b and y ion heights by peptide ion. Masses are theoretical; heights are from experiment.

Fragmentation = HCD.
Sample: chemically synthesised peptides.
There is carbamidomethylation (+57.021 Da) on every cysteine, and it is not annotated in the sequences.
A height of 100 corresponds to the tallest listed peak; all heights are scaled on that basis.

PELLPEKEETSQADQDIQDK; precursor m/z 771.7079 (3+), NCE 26
147.113 ... 3 [y_1]
227.103 ... 31 [b_2]
262.140 ... 7 [y_2]
340.187 ... 45 [b_3]
390.198 ... 9 [y_3]
453.271 ... 31 [b_4]
503.282 ... 6 [y_4]
533.277 ... 2 [b_9 2+]
583.801 ... 2 [b_10 2+]
618.309 ... 9 [y_5]
627.317 ... 2 [b_11 2+]
691.346 ... 10 [b_12 2+]
726.864 ... 5 [b_13 2+]
746.368 ... 5 [y_6]
784.378 ... 6 [b_14 2+]
861.395 ... 17 [y_7]
882.400 ... 2 [y_15 2+]
905.921 ... 2 [b_16 2+]
930.927 ... 100 [y_16 2+]
932.432 ... 26 [y_8]
987.469 ... 23 [y_17 2+]
1044.011 ... 27 [y_18 2+]
1060.491 ... 5 [y_9]
1065.546 ... 3 [b_9]
1084.005 ... 2 [b_19 2+]
1108.532 ... 11 [y_19 2+]
1147.523 ... 7 [y_10]
1166.594 ... 2 [b_10]
1248.570 ... 3 [y_11]

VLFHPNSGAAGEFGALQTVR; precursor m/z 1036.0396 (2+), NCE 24
175.119 ... 10 [y_1]
213.160 ... 5 [b_2]
497.287 ... 93 [b_4]
503.294 ... 3 [y_4]
616.378 ... 4 [y_5]
708.383 ... 5 [b_6]
744.436 ... 4 [y_7]
787.900 ... 32 [y_16 2+]
795.415 ... 8 [b_7]
856.429 ... 57 [y_17 2+]
891.505 ... 14 [y_8]
923.473 ... 5 [b_9]
929.963 ... 30 [y_18 2+]
986.505 ... 7 [y_19 2+]
994.510 ... 10 [b_10]
1020.547 ... 4 [y_9]
1077.569 ... 10 [y_10]
1148.606 ... 10 [y_11]
1180.575 ... 6 [b_12]
1276.664 ... 9 [y_13]
1363.696 ... 7 [y_14]
1477.739 ... 8 [y_15]
1574.792 ... 100 [y_16]
1896.960 ... 4 [b_19]

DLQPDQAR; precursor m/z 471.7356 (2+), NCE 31
175.119 ... 3 [y_1]
229.118 ... 15 [b_2]
245.124 ... 1 [y_4 2+]
293.651 ... 3 [y_5 2+]
357.177 ... 5 [b_3]
357.680 ... 1 [y_6 2+]
374.215 ... 12 [y_3]
489.242 ... 4 [y_4]
569.257 ... 3 [b_5]
586.294 ... 100 [y_5]
697.315 ... 7 [b_6]
714.353 ... 12 [y_6]

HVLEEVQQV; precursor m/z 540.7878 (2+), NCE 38
118.086 ... 20 [y_1]
237.135 ... 67 [b_2]
246.145 ... 11 [y_2]
350.219 ... 17 [b_3]
479.261 ... 26 [b_4]
608.304 ... 100 [b_5]
707.372 ... 39 [b_6]
835.431 ... 10 [b_7]

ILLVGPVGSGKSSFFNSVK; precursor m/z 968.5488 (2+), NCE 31
147.113 ... 10 [y_1]
227.175 ... 100 [b_2]
246.181 ... 7 [y_2]
333.213 ... 10 [y_3]
340.259 ... 77 [b_3]
439.328 ... 6 [b_4]
447.256 ... 6 [y_4]
496.349 ... 6 [b_5]
594.325 ... 9 [y_5]
622.817 ... 9 [y_12 2+]
692.471 ... 2 [b_7]
720.878 ... 29 [y_14 2+]
741.393 ... 7 [y_6]
749.388 ... 61 [y_15 2+]
798.923 ... 28 [y_16 2+]
828.425 ... 6 [y_7]
855.465 ... 24 [y_17 2+]
912.007 ... 6 [y_18 2+]
915.457 ... 15 [y_8]
1043.552 ... 2 [y_9]
1100.573 ... 13 [y_10]
1187.605 ... 7 [y_11]
1244.627 ... 26 [y_12]
1440.748 ... 19 [y_14]
1497.770 ... 31 [y_15]
1596.838 ... 6 [y_16]

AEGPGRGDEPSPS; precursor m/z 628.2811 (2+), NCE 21
201.087 ... 4 [b_2]
203.103 ... 100 [y_2]
258.108 ... 2 [b_3]
290.135 ... 3 [y_3]
387.187 ... 16 [y_4]
483.717 ... 1 [b_10 2+]
499.731 ... 4 [y_10 2+]
516.230 ... 1 [y_5]
527.233 ... 9 [b_11 2+]
528.241 ... 26 [y_11 2+]
568.284 ... 2 [b_6]
575.760 ... 8 [b_12 2+]
592.763 ... 2 [y_12 2+]
688.278 ... 1 [y_7]
740.332 ... 3 [b_8]
869.375 ... 20 [b_9]
901.401 ... 1 [y_9]
966.428 ... 2 [b_10]
998.454 ... 1 [y_10]
1053.460 ... 73 [b_11]
1055.475 ... 5 [y_11]

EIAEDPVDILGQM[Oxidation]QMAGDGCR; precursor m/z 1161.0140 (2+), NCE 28
243.134 ... 18 [b_2]
392.171 ... 32 [y_3]
507.198 ... 8 [y_4]
558.241 ... 21 [b_5]
564.219 ... 49 [y_5]
635.257 ... 39 [y_6]
754.362 ... 19 [b_7]
766.297 ... 15 [y_7]
869.389 ... 28 [b_8]
882.397 ... 48 [y_16 2+]
894.356 ... 17 [y_8]
982.473 ... 38 [b_9]
1039.951 ... 7 [y_19 2+]
1041.391 ... 36 [y_9]
1095.557 ... 17 [b_10]
1226.471 ... 100 [y_11]
1339.555 ... 52 [y_12]
1452.639 ... 7 [y_13]
1567.666 ... 19 [y_14]
1763.787 ... 14 [y_16]

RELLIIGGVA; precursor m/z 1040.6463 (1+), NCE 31
286.151 ... 44 [b_2]
512.319 ... 65 [b_4]
625.403 ... 85 [b_5]
738.487 ... 48 [b_6]
795.509 ... 56 [b_7]
951.599 ... 100 [b_9]

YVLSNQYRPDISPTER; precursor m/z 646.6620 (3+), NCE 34
175.119 ... 11 [y_1]
251.635 ... 1 [y_4 2+]
263.139 ... 19 [b_2]
304.162 ... 1 [y_2]
376.223 ... 1 [b_3]
502.262 ... 4 [y_4]
535.783 ... 2 [y_9 2+]
589.294 ... 4 [y_5]
617.315 ... 6 [y_10 2+]
681.344 ... 4 [y_11 2+]
702.378 ... 19 [y_6]
738.365 ... 12 [y_12 2+]
781.882 ... 44 [y_13 2+]
817.405 ... 3 [y_7]
817.912 ... 1 [b_14 2+]
838.424 ... 100 [y_14 2+]
887.958 ... 13 [y_15 2+]
914.458 ... 15 [y_8]

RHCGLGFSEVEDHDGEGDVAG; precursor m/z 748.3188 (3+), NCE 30
147.076 ... 28 [y_2]
294.167 ... 5 [b_2]
341.166 ... 2 [b_6 2+]
414.700 ... 2 [b_7 2+]
458.216 ... 5 [b_8 2+]
511.219 ... 3 [b_4]
522.738 ... 7 [b_9 2+]
572.272 ... 7 [b_10 2+]
624.303 ... 4 [b_5]
681.325 ... 7 [b_6]
694.307 ... 5 [b_12 2+]
762.836 ... 9 [b_13 2+]
820.350 ... 18 [b_14 2+]
828.393 ... 6 [b_7]
848.860 ... 4 [b_15 2+]
913.382 ... 7 [b_16 2+]
941.892 ... 8 [b_17 2+]
999.406 ... 100 [b_18 2+]
1044.468 ... 8 [b_9]
1048.940 ... 7 [b_19 2+]
1143.536 ... 9 [b_10]
1272.579 ... 4 [b_11]
1387.606 ... 8 [b_12]